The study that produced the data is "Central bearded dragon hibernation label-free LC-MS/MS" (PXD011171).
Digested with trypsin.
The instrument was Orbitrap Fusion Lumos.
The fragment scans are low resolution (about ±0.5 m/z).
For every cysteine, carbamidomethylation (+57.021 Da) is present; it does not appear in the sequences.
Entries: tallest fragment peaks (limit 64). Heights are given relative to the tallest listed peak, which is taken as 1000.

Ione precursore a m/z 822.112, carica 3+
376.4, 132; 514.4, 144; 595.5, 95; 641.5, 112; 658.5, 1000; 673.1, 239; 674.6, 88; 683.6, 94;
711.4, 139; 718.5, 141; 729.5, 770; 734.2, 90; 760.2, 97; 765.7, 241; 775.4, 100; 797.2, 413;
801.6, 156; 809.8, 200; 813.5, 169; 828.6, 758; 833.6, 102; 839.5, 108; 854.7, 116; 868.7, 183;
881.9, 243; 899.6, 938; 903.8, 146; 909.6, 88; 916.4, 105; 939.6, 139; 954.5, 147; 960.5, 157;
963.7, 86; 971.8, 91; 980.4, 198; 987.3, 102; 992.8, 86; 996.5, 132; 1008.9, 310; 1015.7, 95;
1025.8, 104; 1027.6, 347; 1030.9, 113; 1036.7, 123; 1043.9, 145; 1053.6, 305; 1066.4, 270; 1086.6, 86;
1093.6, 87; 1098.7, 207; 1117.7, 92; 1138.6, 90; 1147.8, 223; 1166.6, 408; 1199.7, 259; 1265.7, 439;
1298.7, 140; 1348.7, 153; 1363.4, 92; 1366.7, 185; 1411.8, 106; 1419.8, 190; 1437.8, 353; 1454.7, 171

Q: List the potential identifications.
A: GLYDGPVHDVIVTAKAVAPTPTSR
Confidence: very strong, 99%

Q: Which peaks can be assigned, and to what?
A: y10 2+ = 514.4 | y6 = 658.5 | y7-H2O or y21 3+ = 711.4 | y7 = 729.5 | y16 2+ = 813.5 | y8 = 828.6 | b8 = 839.5 | b17 2+ = 868.7 | y17 2+ = 881.9 | y9 = 899.6 | b9 = 954.5 | y19 2+ = 980.4 | y20 2+ = 1008.9 | y10 = 1027.6 | b10 = 1053.6 | y21 2+ = 1066.4 | y11 = 1098.7 | y22 2+ = 1147.8 | b11 = 1166.6 | y12 = 1199.7 | b12 = 1265.7 | y13 = 1298.7 | b13-H2O = 1348.7 | b13 = 1366.7 | y14 = 1411.8 | b14-H2O = 1419.8 | b14 = 1437.8

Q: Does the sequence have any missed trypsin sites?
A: The sequence shows 1: after K15.

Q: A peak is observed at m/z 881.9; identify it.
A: Ion y17 2+ is the peak at m/z 881.9: the last 17 residues (HDVIVTAKAVAPTPTSR), charge 2+.